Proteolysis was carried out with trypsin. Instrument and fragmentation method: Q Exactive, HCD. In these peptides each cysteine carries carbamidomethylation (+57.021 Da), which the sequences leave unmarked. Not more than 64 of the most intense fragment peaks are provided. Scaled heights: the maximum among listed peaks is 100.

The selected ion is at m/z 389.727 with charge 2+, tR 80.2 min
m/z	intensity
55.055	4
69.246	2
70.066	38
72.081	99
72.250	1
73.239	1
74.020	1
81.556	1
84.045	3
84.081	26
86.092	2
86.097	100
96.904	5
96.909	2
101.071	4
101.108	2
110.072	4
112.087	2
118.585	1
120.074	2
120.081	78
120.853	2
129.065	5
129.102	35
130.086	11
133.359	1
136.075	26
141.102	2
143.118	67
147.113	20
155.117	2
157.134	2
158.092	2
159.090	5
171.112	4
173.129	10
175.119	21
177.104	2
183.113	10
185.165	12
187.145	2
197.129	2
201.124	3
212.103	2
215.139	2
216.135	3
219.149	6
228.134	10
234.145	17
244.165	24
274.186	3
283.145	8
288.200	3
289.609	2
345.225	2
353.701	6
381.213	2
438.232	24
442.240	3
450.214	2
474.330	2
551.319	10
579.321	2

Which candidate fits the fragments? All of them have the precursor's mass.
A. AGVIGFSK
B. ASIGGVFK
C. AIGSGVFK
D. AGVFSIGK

The answer is AGVIGFSK, option A. Totals of matched b and y ions: 7 for A, 1 for B, 1 for C and 4 for D.

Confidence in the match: 0.99
Interpreted peaks:
- 86.097: immonium L/I
- 72.081: immonium V
- 120.081: immonium F
- 143.118: internal-IG-CO
- 129.102: y1-H2O
- 84.081: immonium K-NH3
- 438.232: y4
- 147.113: y1
- 234.145: y2
- 130.086: y1-NH3
- 551.319: y5
- 228.134: b3
- 129.065: b2
- 171.112: internal-IG
- 101.071: a2
- 216.135: y2-H2O
- 381.213: y3
- 101.108: immonium K